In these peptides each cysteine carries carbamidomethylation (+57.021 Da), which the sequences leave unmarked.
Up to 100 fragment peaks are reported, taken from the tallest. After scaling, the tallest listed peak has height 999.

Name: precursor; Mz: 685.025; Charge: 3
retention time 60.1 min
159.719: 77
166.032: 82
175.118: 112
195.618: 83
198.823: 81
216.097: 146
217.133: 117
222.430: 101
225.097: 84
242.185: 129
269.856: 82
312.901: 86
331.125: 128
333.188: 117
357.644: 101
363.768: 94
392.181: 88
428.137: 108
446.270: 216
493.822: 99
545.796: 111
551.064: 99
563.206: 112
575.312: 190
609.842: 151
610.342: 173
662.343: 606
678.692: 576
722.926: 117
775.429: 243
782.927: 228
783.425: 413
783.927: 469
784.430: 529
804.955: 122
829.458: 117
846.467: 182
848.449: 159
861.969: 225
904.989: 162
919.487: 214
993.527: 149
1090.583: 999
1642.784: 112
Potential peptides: not identified
Precursor neutral mass: 2052.053 Da

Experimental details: Enzyme used for proteolysis: trypsin. Instrument: Orbitrap Fusion Lumos (fragmentation by HCD).